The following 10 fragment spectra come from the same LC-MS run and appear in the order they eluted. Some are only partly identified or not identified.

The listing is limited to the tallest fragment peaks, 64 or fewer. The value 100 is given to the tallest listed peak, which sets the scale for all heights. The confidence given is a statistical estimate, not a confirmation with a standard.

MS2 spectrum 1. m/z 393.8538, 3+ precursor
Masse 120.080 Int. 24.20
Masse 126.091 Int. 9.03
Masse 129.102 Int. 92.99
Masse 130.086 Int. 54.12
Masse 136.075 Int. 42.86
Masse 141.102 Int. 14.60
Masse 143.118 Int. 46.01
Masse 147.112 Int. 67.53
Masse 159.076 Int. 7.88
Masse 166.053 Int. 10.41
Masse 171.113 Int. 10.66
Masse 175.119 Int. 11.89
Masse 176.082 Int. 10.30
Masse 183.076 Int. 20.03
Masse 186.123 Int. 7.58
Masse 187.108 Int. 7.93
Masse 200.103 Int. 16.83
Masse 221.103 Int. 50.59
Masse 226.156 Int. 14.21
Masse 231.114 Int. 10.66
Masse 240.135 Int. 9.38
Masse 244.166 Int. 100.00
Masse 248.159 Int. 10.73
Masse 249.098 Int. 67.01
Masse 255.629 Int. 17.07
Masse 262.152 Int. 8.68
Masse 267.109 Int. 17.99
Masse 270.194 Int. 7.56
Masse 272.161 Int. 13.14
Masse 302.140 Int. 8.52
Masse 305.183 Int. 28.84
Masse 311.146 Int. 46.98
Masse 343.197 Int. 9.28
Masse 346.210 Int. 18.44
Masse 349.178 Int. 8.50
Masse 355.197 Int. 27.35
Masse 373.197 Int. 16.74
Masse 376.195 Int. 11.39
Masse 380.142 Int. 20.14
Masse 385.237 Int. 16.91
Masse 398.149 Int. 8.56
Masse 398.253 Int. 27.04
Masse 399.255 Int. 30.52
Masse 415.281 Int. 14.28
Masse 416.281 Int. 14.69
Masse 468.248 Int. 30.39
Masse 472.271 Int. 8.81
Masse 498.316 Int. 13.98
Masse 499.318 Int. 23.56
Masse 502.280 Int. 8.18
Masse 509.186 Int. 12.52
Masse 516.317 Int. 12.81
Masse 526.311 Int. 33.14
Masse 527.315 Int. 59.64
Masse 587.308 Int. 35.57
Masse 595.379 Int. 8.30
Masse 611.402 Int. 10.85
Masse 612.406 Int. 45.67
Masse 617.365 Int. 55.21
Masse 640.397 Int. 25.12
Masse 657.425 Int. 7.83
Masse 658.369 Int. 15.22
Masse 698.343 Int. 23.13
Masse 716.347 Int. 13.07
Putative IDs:
1. EHMEK[Carbamidomethyl]YGTK (prob. 0.75)
2. other (prob. 0.25)
Identified fragments: 129.102 y1-H2O+; 147.112 y1+; 249.098 b2-H2O+; 130.086 y1-NH3+; 136.075 Y immonium; 468.248 y4+; 305.183 y3+; 380.142 b3-H2O+; 267.109 b2+; 509.186 b4-H2O+; 248.159 y2+; 398.149 b3+

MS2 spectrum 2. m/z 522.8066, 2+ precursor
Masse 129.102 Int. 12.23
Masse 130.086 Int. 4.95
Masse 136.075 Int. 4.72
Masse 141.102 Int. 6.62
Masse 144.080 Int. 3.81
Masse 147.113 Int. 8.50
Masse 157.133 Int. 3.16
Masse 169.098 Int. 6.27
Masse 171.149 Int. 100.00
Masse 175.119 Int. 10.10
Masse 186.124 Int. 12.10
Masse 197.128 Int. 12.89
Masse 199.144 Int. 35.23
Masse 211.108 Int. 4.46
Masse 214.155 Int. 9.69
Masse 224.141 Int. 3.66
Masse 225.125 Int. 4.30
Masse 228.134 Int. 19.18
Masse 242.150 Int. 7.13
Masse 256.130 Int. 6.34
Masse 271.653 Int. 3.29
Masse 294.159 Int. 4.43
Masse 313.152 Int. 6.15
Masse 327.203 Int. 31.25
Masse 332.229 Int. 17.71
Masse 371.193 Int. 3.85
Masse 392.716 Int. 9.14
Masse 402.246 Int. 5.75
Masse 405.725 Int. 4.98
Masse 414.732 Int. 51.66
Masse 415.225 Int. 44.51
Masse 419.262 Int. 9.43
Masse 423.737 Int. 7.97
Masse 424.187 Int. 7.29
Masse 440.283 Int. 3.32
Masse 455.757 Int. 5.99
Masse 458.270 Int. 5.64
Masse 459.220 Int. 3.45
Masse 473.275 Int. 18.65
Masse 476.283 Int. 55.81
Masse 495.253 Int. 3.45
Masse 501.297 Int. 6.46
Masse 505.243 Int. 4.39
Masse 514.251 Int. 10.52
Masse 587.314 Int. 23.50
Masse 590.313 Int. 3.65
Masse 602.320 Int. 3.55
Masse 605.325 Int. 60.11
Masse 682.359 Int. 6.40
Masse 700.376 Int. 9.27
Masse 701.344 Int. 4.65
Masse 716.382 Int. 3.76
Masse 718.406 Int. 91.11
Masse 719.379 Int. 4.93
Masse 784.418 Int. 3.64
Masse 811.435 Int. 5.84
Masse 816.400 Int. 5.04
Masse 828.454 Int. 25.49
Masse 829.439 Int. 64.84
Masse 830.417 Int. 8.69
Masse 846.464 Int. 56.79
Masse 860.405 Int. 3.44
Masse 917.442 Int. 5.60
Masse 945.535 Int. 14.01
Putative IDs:
1. VVQLEGSK[Carbamidomethyl]K (prob. 0.75)
2. other (prob. 0.25)
Identified fragments: 171.149 a2+; 718.406 y6+; 829.439 y7-NH3+; 605.325 y5+; 846.464 y7+; 476.283 y4+; 414.732 y7-H2O++; 415.225 y7-NH3++; 199.144 b2+; 327.203 b3+; 828.454 y7-H2O+; 587.314 y5-H2O+; 228.134 int. VQ; 473.275 y8++; 332.229 y2+; 945.535 y8+; 129.102 y1-H2O+; 214.155 int. QL-CO; 419.262 y3+; 147.113 y1+; 423.737 y7++; 242.150 int. QL; 458.270 y4-H2O+; 130.086 y1-NH3+; 294.159 y5-H2O++; 371.193 int. QLE; 459.220 int. EGSK[Carbamidomethyl]; 440.283 b4+

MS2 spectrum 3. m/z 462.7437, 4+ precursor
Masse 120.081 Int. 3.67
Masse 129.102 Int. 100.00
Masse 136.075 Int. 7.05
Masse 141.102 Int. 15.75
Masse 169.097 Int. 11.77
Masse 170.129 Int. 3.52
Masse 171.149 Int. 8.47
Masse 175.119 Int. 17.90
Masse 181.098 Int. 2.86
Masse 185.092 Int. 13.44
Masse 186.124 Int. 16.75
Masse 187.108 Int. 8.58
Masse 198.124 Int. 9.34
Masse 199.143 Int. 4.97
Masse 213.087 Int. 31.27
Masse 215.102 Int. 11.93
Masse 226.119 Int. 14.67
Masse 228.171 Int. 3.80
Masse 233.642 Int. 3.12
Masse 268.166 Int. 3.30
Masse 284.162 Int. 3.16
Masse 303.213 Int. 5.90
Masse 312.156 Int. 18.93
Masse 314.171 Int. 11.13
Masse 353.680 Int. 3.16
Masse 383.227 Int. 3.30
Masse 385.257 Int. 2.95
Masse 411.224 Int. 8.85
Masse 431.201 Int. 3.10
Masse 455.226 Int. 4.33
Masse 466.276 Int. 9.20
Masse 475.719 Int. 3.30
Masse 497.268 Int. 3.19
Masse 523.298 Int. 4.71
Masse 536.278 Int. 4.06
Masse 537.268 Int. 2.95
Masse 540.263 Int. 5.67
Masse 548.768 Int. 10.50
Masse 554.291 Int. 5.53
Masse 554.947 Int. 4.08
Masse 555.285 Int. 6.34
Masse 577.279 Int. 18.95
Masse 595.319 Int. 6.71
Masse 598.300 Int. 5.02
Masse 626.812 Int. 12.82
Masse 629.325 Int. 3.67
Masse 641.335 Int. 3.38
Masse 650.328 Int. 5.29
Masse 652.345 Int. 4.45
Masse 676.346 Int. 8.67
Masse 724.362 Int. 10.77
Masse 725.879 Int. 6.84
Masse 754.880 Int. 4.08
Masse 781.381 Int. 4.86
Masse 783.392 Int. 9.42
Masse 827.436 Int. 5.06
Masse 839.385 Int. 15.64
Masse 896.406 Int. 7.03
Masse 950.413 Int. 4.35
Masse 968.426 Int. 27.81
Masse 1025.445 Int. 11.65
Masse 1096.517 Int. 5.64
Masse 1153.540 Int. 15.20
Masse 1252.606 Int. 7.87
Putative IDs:
1. GKPDVVVK[Carbamidomethyl]EDEEYKR (prob. 0.65)
2. other (prob. 0.35)
Identified fragments: 968.426 y7+; 577.279 y8++; 312.156 int. PDV; 175.119 y1+; 186.124 b2+; 839.385 y6+; 1153.540 y8+; 626.812 y9++; 169.097 b2-NH3+; 314.171 int. DVV; 724.362 y5+; 783.392 y12++; 466.276 y3+; 411.224 int. PDVV; 676.346 y10++; 1252.606 y9+; 136.075 Y immonium; 725.879 y11++; 595.319 y4+; 555.285 y13+++ isotope; 303.213 y2+; 554.291 b10-NH3++; 950.413 y7-H2O+; 554.947 y13+++; 475.719 y7-H2O++; 497.268 b5+; 353.680 y5-H2O++; 233.642 y3++

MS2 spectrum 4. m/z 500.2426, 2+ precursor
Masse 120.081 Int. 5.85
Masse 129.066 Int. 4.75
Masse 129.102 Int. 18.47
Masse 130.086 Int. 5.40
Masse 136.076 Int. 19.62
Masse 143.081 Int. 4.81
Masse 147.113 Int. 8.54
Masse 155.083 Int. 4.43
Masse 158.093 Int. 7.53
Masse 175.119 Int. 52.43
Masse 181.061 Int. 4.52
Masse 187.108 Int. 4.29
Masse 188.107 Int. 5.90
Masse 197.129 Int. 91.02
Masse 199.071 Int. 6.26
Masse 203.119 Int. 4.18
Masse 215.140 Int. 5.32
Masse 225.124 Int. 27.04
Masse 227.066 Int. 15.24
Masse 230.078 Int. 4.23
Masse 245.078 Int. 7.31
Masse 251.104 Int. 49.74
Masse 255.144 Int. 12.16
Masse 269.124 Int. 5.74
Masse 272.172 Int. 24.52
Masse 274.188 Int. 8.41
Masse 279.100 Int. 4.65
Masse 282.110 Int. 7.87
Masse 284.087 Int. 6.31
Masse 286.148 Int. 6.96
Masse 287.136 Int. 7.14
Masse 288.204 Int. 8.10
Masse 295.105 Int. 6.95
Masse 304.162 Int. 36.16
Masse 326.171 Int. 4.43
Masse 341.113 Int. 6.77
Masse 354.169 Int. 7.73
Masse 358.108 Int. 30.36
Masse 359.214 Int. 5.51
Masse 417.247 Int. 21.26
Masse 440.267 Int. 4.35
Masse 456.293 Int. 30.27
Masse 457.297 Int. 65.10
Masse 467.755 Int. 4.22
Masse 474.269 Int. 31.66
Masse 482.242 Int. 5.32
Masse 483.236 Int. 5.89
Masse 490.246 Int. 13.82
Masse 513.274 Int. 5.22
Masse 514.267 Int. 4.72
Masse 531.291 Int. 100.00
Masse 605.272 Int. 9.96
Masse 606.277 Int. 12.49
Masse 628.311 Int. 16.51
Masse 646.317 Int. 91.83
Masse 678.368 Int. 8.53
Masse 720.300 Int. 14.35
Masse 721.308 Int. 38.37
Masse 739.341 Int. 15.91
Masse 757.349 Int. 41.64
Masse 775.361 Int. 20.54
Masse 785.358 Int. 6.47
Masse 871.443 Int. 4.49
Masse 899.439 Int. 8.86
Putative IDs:
1. ELE[Dehydrated]DGGLER (prob. 0.60)
2. E[Dehydrated]LEDGGLER (prob. 0.15)
3. ELED[Dehydrated]GGLER (prob. 0.10)
Identified fragments, taking the likeliest candidate: 531.291 y5+; 646.317 y6+; 175.119 y1+; 757.349 y7+; 304.162 y2+; 474.269 y4+; 225.124 b2-H2O+; 417.247 y3+; 628.311 y6-H2O+; 739.341 y7-H2O+; 227.066 int. E[Dehydrated]D; 354.169 b3+; 158.093 y1-NH3+; 287.136 y2-NH3+; 286.148 y2-H2O+; 341.113 int. E[Dehydrated]DGG; 284.087 int. E[Dehydrated]DG; 199.071 int. E[Dehydrated]D-CO; 215.140 a2+; 514.267 y5-NH3+; 326.171 a3+; 230.078 int. DGG

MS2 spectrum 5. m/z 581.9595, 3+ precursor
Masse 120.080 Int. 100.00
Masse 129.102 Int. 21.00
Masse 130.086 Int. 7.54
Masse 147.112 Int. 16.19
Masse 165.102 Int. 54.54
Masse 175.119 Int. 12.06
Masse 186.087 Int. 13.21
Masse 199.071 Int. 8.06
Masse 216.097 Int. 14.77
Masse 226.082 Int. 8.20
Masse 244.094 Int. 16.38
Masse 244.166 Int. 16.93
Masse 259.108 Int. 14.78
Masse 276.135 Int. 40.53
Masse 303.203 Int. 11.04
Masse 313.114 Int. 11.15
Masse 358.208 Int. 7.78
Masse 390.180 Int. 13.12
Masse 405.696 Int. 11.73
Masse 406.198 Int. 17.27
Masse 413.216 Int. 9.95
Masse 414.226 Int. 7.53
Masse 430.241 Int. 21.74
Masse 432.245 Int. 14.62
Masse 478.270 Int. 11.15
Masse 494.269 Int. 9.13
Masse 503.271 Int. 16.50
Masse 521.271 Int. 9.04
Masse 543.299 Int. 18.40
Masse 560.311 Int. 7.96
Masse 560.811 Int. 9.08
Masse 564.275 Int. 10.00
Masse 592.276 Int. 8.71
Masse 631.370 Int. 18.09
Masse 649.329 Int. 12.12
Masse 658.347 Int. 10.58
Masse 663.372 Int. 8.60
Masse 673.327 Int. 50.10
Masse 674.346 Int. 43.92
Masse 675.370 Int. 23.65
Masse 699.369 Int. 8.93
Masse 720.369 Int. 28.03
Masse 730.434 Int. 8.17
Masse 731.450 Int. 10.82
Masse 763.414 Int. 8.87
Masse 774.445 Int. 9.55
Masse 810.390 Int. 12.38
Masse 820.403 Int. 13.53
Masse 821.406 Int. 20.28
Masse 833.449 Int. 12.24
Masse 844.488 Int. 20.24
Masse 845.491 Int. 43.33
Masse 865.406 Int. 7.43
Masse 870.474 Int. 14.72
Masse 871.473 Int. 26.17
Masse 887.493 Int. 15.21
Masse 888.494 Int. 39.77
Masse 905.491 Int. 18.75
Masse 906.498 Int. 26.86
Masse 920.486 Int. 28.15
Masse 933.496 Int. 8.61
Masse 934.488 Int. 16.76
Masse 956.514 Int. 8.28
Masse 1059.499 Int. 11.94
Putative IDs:
1. RAFQPYGLHGGEPGTR via the M+1 peak (prob. 0.65)
2. other (prob. 0.35)
Identified fragments: 120.080 F immonium; 673.327 y7+; 430.241 y4+; 821.406 b7+ isotope; 406.198 y8++ isotope; 503.271 b4+; 244.094 int. GGE; 820.403 b7+; 810.390 y8+; 175.119 y1+; 405.696 y8++; 413.216 y4-NH3+; 933.496 b8+; 226.082 int. GGE-H2O

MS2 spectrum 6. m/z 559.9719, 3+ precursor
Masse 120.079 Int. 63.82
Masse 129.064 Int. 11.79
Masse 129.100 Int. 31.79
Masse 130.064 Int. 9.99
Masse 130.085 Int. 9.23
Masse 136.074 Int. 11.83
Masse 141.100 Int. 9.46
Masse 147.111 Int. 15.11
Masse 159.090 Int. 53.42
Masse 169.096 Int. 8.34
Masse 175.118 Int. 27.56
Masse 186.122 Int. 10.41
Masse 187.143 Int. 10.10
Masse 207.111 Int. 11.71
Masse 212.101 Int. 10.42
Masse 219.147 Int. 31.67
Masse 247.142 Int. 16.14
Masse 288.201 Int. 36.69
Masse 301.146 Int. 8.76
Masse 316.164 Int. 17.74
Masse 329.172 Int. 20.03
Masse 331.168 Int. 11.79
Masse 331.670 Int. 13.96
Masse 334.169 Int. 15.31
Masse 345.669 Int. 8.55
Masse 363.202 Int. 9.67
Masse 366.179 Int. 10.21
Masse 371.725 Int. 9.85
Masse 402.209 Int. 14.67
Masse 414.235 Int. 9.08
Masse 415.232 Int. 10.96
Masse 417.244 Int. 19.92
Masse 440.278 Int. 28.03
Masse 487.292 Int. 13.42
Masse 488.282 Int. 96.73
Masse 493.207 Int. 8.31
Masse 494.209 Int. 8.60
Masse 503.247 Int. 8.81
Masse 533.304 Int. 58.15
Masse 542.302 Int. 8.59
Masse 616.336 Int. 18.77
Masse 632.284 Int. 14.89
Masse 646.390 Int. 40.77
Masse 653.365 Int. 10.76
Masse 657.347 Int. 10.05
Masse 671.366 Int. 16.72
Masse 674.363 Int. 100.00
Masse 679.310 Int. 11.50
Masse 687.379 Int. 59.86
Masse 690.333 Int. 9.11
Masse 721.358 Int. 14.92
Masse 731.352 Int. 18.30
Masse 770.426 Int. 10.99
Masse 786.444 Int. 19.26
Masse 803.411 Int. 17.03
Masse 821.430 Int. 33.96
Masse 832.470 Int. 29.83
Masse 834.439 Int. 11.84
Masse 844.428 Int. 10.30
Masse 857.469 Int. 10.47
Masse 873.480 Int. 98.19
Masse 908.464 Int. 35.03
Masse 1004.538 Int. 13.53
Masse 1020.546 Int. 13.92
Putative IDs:
1. LK[Carbamidomethyl]DKEVSFWAELR (prob. 0.50)
2. [Carbamidomethyl]-LKDKEVSFWAELR (prob. 0.10)
3. LKDK[Carbamidomethyl]EVSFWAELR (prob. 0.05)
4. other (prob. 0.35)
Identified fragments, taking the likeliest candidate: 674.363 y5+; 488.282 y4+; 120.079 F immonium; 159.090 W immonium; 288.201 y2+; 908.464 y7+; 821.430 y6+; 175.118 y1+; 329.172 y5-NH3++; 417.244 y3+; 803.411 y6-H2O+; 671.366 b5+; 402.209 y6-H2O++; 1004.538 b8+; 770.426 b6+; 653.365 b5-H2O+; 857.469 b7+; 657.347 y5-NH3+; 141.100 b2-H2O++; 414.235 b3+

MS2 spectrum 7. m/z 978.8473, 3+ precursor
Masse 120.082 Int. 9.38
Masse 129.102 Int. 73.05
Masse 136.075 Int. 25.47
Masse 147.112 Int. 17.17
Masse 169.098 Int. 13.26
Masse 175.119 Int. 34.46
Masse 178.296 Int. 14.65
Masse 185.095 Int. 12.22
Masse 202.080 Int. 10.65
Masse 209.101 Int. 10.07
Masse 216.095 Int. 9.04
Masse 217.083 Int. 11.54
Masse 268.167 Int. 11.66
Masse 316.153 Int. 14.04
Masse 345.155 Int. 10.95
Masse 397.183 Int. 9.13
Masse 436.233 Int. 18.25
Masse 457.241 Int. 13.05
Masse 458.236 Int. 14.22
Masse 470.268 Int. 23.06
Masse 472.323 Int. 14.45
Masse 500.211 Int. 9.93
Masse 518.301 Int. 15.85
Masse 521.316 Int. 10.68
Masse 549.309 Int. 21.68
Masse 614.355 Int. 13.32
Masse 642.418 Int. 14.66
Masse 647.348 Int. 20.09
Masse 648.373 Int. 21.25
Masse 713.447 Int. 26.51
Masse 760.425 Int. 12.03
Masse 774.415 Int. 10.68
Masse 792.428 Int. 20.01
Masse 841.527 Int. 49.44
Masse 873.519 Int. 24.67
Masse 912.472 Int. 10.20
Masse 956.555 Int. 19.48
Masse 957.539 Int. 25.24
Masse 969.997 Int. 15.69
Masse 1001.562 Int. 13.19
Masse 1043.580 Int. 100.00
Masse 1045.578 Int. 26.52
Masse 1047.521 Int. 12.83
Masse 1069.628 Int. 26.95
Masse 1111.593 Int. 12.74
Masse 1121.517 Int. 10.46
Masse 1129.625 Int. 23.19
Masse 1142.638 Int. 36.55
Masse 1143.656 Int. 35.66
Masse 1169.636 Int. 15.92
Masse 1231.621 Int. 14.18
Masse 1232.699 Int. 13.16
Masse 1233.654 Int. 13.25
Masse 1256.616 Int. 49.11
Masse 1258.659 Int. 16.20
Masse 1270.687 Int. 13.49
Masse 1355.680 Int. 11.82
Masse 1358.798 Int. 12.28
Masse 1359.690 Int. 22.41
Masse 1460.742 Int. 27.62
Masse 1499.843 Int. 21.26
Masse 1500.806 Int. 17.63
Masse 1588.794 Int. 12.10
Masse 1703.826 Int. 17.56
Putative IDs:
1. HANLLVGSPSALADQTTEQQLLEASK[Carbamidomethyl]R (prob. 0.70)
2. other (prob. 0.30)
Identified fragments: 1142.638 b12-H2O+; 175.119 y1+; 1460.742 y12+; 873.519 y7+; 1129.625 y9+; 1359.690 y11+; 549.309 b5+; 648.373 b6+; 647.348 y5+; 792.428 b8+; 436.233 b4+; 1703.826 y14+; 1258.659 y10+; 518.301 y4+; 1001.562 y8+; 1111.593 y9-H2O+; 1588.794 y13+; 760.425 y6+; 521.316 a5+; 774.415 b8-H2O+; 209.101 b2+

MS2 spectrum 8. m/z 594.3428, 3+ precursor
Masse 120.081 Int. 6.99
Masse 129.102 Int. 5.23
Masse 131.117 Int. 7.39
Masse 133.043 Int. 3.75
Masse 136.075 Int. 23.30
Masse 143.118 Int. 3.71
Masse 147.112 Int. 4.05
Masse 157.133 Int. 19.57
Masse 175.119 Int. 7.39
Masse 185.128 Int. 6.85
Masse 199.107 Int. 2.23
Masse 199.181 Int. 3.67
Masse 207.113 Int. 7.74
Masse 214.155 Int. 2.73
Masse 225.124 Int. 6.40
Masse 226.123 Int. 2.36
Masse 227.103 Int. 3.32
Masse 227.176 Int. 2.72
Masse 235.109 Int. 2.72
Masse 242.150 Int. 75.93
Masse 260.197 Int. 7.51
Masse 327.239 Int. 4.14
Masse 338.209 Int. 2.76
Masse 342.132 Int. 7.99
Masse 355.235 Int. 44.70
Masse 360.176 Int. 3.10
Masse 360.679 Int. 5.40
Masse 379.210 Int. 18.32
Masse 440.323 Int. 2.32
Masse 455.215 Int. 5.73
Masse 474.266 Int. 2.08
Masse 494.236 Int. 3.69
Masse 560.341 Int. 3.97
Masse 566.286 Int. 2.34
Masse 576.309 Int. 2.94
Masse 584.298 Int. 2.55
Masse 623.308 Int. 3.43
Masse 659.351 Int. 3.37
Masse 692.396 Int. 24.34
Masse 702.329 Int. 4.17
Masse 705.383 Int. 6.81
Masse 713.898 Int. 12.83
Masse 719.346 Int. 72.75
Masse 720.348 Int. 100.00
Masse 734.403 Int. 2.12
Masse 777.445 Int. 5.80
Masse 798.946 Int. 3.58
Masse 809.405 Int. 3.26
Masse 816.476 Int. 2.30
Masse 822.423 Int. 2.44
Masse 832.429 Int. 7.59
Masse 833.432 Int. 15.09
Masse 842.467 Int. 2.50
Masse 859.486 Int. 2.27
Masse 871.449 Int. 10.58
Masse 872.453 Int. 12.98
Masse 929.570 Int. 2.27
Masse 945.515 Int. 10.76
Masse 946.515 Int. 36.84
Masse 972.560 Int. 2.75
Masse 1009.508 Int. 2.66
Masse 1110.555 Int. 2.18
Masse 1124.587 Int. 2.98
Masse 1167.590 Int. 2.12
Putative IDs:
1. AIGLPEDLIQK[Carbamyl]GKDIK (prob. 0.35)
2. other (prob. 0.65)
Identified fragments: 242.150 b3+; 355.235 b4+; 157.133 a2+; 713.898 y12++; 342.132 int. PED; 260.197 y2+; 185.128 b2+; 705.383 y12-NH3++; 455.215 int. LPED; 129.102 y1-H2O+; 327.239 a4+; 147.112 y1+; 560.341 y5+; 798.946 y14++; 214.155 a3+; 842.467 y7-NH3+

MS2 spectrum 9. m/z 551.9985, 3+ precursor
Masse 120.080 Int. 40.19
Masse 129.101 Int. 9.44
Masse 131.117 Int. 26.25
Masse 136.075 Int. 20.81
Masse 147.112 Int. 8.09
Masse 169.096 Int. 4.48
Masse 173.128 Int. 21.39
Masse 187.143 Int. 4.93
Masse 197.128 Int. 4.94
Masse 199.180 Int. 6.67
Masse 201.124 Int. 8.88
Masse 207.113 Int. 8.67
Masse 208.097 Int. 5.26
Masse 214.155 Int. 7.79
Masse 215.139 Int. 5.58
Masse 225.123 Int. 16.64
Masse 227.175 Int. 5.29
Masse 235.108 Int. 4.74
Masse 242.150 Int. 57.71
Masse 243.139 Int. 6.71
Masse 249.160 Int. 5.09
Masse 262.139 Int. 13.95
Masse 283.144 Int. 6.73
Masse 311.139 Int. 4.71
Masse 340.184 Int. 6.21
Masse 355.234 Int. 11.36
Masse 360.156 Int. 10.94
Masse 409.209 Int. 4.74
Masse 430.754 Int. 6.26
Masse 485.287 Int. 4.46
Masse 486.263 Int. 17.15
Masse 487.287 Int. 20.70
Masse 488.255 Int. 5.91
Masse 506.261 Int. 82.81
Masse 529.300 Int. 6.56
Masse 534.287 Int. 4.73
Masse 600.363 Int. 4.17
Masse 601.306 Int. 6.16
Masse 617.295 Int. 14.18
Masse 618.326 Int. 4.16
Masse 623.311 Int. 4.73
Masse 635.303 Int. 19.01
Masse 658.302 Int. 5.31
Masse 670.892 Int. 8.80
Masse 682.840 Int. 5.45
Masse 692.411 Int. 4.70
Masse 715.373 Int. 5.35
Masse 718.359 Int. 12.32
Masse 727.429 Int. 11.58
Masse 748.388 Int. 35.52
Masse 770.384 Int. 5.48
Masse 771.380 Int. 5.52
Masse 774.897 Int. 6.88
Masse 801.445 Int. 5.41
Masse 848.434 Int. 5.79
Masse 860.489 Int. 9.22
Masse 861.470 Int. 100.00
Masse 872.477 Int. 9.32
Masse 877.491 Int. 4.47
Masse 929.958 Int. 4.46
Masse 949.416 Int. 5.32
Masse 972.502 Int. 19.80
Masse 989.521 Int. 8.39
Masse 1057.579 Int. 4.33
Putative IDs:
1. SILGLLK[Carbamidomethyl]AGYHGVLR (prob. 0.40)
2. other (prob. 0.60)
Identified fragments: 173.128 a2+; 136.075 Y immonium; 727.429 y13++; 872.477 y8+; 201.124 b2+; 670.892 y12++; 529.300 y9++; 801.445 y7+; 1057.579 y9+

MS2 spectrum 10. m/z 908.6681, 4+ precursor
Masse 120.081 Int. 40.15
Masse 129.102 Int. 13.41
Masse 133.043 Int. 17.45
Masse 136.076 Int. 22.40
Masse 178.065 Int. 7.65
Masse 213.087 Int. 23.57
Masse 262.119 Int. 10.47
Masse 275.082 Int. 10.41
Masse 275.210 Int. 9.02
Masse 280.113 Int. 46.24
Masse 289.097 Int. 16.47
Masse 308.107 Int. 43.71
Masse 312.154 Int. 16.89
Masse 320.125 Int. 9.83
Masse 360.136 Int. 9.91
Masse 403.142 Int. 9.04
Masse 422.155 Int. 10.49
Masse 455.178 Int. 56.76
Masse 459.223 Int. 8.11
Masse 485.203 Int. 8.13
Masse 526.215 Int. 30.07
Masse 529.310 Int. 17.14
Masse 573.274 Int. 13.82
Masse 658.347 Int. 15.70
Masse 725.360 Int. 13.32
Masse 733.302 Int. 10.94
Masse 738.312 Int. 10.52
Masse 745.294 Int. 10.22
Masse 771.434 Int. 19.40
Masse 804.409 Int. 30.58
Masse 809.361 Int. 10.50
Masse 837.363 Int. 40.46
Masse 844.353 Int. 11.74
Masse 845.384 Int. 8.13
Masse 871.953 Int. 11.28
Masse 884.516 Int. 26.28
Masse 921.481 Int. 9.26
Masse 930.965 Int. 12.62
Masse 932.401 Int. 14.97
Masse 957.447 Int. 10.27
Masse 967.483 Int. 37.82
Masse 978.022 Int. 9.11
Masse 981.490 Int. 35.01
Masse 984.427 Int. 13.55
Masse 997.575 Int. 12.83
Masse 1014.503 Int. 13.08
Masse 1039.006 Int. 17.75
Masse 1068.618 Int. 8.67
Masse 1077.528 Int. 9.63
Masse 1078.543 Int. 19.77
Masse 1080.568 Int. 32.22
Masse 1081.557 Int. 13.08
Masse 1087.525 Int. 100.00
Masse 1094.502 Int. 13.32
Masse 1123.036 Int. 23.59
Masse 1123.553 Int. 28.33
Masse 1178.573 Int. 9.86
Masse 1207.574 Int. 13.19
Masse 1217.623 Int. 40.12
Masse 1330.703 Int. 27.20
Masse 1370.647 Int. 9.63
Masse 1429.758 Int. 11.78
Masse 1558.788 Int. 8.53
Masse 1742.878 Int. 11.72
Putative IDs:
1. C[Carbamidomethyl]FFAPDVFNC[Carbamidomethyl]QAPDTGNMEVLHLYGSEQQKK via the M+1 peak (prob. 0.98)
Identified fragments: 1087.525 y19++; 455.178 b3+; 280.113 a2+; 308.107 b2+; 837.363 b7+; 120.081 F immonium; 1217.623 y10+; 967.483 y8+; 981.490 y17++; 1080.568 y9+; 804.409 y7+; 526.215 b4+; 1330.703 y11+; 1123.036 y20++; 213.087 int. PD; 136.076 Y immonium; 1078.543 y19-H2O++; 1039.006 y18++; 133.043 a1+; 312.154 int. PDV; 289.097 int. C[Carbamidomethyl]Q; 984.427 b8+; 129.102 y1-H2O+; 725.360 y19+++; 930.965 y16++; 1429.758 y12+; 809.361 a7+; 262.119 int. FN; 275.082 int. NC[Carbamidomethyl]; 360.136 int. C[Carbamidomethyl]QA; 1178.573 y21-NH3++; 403.142 int. NC[Carbamidomethyl]Q; 275.210 y2+; 459.223 int. PDVF

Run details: The analysed material came from Mus musculus. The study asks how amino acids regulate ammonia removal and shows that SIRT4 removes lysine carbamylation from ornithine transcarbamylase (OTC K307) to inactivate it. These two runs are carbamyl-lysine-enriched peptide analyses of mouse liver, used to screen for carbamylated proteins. FASP digestion with trypsin, immunoaffinity enrichment of carbamyl-lysine peptides with a pan-anti-carbamyl lysine antibody, desalting; nanoLC C18 reversed-phase on an Orbitrap Fusion Lumos, data-dependent acquisition with HCD fragmentation. Sample conditions: material: liver; extract: carbamyl-lysine peptide immunoenrichment. Protease for the digest: trypsin. Instrument = Orbitrap Fusion Lumos; fragmentation = HCD.